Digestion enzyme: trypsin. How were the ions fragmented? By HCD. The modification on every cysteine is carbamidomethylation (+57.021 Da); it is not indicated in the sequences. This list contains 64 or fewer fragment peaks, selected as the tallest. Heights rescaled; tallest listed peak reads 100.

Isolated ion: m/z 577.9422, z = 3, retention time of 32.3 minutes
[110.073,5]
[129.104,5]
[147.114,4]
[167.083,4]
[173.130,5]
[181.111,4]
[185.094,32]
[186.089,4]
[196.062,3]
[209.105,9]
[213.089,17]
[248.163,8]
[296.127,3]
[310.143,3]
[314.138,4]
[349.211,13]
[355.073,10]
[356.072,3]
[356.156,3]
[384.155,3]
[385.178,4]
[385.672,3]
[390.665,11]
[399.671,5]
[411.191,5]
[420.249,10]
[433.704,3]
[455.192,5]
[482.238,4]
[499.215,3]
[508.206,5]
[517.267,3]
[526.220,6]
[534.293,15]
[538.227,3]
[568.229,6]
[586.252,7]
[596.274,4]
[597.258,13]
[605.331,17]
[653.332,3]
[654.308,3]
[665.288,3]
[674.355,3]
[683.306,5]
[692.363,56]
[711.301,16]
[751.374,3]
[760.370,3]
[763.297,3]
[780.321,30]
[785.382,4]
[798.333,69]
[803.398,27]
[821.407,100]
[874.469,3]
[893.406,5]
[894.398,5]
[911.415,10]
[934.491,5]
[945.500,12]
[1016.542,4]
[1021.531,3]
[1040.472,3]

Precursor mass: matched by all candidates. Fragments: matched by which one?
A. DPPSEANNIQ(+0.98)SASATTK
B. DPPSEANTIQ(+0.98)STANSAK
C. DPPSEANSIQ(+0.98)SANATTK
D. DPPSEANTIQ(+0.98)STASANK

Choice C (DPPSEANSIQ(+0.98)SANATTK).

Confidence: almost certain, 98%
Fragment ions: 129.104 -> y1-H2O; 147.114 -> y1; 185.094 -> a2; 186.089 -> int. AN; 213.089 -> b2; 248.163 -> y2; 296.127 -> int. PSE-H2O; 310.143 -> b3; 314.138 -> int. PSE; 349.211 -> y3; 385.178 -> int. PSEA; 411.191 -> int. PPSE; 420.249 -> y4; 508.206 -> b5-H2O; 517.267 -> y5-NH3; 526.220 -> b5; 534.293 -> y5; 586.252 -> int. PSEANS; 596.274 -> int. PPSEAN; 597.258 -> b6; 605.331 -> y6; 674.355 -> y7-H2O; 683.306 -> a7; 692.363 -> y7; 711.301 -> b7; 751.374 -> y15-H2O²⁺; 760.370 -> y15²⁺; 780.321 -> b8-H2O; 798.333 -> b8; 803.398 -> y8-H2O; 821.407 -> y8; 893.406 -> b9-H2O; 894.398 -> b9-NH3; 911.415 -> b9; 934.491 -> y9; 1021.531 -> y10; 1040.472 -> b10